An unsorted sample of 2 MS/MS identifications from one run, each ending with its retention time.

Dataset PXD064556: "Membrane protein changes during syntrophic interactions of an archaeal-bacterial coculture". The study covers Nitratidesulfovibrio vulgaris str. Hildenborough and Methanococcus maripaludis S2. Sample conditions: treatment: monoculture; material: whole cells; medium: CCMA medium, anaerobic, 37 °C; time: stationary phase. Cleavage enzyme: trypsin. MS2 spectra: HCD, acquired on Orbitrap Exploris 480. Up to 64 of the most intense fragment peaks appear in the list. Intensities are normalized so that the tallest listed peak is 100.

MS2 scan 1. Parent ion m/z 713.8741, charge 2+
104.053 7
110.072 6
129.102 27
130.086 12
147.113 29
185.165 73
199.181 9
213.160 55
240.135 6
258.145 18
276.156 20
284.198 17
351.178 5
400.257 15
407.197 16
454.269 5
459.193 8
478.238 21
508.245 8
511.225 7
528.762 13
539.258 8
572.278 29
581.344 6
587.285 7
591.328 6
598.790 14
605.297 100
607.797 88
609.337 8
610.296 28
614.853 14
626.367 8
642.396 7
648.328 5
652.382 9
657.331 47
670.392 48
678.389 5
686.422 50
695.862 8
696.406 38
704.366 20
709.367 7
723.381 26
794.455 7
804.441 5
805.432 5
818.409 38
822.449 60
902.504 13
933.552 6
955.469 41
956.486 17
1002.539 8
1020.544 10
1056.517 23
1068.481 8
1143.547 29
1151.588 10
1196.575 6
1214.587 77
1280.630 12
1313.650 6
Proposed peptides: {"IVASTHNVPTMEK": "very strong"}
Matched peaks:
147.113  y1 +K
276.156  y2 +E
407.197  y3 +M
508.245  y4 +T
605.297  y5 +P
704.366  y6 +V
818.409  y7 +N
955.469  y8 +H
478.238  y8++
1056.517  y9 +T
528.762  y9++
1143.547  y10 +S
572.278  y10++
1214.587  y11 +A
607.797  y11++
1313.650  y12 +V
657.331  y12++
213.160  b2 +IV
284.198  b3 +A
609.337  b6 +STH
723.381  b7 +N
822.449  b8 +V
1020.544  b10 +PT
1151.588  b11 +M
1280.630  b12 +E
129.102  y1-H2O
130.086  y1-NH3
258.145  y2-H2O
587.285  y5-H2O
1196.575  y11-H2O
598.790  y11-H2O++
648.328  y12-H2O++
454.269  b5-H2O
591.328  b6-H2O
804.441  b8-H2O
1002.539  b10-H2O
185.165  a2
581.344  a6
794.455  a8
351.178  int HNV
459.193  int PTME
104.053  immonium M
110.072  immonium H
Retention time: 21.0 min

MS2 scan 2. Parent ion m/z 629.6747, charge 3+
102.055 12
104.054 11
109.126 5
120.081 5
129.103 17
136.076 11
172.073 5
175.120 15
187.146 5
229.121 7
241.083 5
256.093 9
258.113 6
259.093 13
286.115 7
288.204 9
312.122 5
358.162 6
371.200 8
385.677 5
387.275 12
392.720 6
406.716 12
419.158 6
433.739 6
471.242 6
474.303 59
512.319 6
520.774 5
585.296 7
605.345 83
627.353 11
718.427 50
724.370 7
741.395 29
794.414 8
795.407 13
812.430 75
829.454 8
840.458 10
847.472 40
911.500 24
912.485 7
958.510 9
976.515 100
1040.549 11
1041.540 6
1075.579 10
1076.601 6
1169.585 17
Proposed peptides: {"KNGLVDNAVEELMSVLR": "very strong"}
Matched peaks:
175.120  y1 +R
288.204  y2 +L
387.275  y3 +V
474.303  y4 +S
605.345  y5 +M
718.427  y6 +L
847.472  y7 +E
976.515  y8 +E
1075.579  y9 +V
794.414  y14++
512.319  b5
627.353  b6 +D
741.395  b7 +N
371.200  b7++
812.430  b8 +A
406.716  b8++
911.500  b9 +V
1040.549  b10 +E
520.774  b10++
1169.585  b11 +E
585.296  b11++
829.454  y7-H2O
958.510  y8-H2O
724.370  b7-NH3
795.407  b8-NH3
172.073  int NG
229.121  int VE
241.083  int EE-H2O
259.093  int EE
358.162  int VEE
102.055  immonium E
104.054  immonium M
Retention time: 52.1 min